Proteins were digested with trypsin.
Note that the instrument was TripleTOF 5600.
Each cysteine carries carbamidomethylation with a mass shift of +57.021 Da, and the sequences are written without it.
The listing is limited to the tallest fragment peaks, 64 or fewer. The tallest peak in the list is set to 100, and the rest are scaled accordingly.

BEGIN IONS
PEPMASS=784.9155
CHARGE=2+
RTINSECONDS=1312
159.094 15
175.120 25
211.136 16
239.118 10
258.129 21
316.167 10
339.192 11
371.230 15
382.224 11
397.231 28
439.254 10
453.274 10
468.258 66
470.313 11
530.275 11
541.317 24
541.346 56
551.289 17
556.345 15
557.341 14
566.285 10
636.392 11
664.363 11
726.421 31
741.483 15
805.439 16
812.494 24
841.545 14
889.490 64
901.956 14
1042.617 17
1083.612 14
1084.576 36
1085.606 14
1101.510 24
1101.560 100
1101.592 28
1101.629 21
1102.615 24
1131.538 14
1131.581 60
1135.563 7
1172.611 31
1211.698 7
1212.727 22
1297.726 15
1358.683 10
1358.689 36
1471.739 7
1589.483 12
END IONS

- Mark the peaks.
  y1 +R at 175.120; y7 at 726.421; y8 +Y at 889.490; y10 +PD at 1101.560; y10(2+) at 551.289; y11 +A at 1172.611; y12 +W at 1358.683; y13 +L at 1471.739; b2 +PL at 211.136; b3 +W at 397.231; b4 +A at 468.258; imm(W) at 159.094

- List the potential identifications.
  PLWAPDYPVGAQVR (99%)

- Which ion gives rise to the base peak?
  m/z 1101.560, ion y10, the last 10 residues (PDYPVGAQVR), charge 1+.

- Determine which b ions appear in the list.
  b2, b3 and b4.

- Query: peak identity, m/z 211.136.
  m/z 211.136 is assigned as b2, that is, the first 2 residues (PL), charge 1+.

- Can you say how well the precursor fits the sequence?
  From the calculated m/z, 784.9146, an error of +1.1 ppm follows.